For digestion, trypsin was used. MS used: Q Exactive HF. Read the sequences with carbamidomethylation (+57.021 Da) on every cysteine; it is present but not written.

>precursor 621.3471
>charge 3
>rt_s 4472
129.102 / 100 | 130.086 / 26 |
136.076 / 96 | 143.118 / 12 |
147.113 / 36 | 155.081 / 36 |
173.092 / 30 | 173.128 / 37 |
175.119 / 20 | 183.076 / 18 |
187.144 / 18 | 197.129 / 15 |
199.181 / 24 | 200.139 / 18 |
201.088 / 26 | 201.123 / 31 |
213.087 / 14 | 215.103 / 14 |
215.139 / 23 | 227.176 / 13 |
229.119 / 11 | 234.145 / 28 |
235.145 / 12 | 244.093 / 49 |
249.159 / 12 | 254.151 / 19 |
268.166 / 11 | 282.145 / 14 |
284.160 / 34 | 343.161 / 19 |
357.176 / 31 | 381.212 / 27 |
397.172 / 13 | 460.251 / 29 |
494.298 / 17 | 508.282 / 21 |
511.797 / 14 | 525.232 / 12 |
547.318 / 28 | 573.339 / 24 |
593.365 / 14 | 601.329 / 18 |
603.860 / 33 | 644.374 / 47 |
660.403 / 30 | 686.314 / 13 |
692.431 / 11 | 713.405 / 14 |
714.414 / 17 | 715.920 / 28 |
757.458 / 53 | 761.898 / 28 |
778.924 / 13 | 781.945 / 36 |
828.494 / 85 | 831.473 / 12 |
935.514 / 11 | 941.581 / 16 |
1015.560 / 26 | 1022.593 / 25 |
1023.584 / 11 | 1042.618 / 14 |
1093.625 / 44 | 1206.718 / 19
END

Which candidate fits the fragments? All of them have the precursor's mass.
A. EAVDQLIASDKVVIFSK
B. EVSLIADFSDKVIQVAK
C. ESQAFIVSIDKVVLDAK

Option A.

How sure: high
Peak annotations:
y1-H2O 129.10
y10 1093.63
y1 147.11
y14²⁺ 781.95
y11²⁺ 603.86
internal DQL 357.18
a2 173.09
y12²⁺ 660.40
y2 234.15
y13-NH3²⁺ 715.92
y10²⁺ 547.32
y3 381.21
y1-NH3 130.09
b2 201.09
y9 1022.59
internal VDQ 343.16
y11 1206.72
b2-H2O 183.08
y4 494.30
b3-H2O 282.15
y9²⁺ 511.80
y5 593.37
b4-H2O 397.17
b5-H2O 525.23
y15²⁺ 831.47
y6 692.43
Looks chimeric with: LSTIALALGVER (2+, m/z 621.87): y1 175.12, b2 201.12, y4 460.25, y5 573.34, y6 644.37, y7 757.46, y8 828.49, y9 941.58